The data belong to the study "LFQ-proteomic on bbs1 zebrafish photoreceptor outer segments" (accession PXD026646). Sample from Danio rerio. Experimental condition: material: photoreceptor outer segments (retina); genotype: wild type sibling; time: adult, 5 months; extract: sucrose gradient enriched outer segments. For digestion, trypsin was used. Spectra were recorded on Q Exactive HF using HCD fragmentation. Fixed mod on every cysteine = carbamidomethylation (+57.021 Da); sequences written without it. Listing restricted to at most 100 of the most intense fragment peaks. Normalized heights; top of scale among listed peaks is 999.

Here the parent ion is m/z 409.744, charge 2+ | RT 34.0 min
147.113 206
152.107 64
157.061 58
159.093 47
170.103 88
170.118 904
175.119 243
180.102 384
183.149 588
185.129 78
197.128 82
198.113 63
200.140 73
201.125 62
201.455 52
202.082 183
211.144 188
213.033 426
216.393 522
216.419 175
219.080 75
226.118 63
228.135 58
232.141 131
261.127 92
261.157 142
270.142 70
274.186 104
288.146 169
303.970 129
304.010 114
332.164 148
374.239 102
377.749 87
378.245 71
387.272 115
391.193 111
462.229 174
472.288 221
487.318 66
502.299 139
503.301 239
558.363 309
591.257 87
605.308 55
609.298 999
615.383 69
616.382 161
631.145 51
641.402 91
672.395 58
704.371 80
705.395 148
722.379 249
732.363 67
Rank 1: IM[Oxidation]ALINK (90%)
Theoretical neutral mass: 817.4732 Da
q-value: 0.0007
Precursor neutral mass: 817.473 Da
Explained peaks: 558.363 -> y5, 147.113 -> y1, 332.164 -> b3, 705.395 -> y6, 261.157 -> y2, 374.239 -> y3, 261.127 -> b2, 641.402 -> y6-CH4SO, 197.128 -> b2-CH4SO, 487.318 -> y4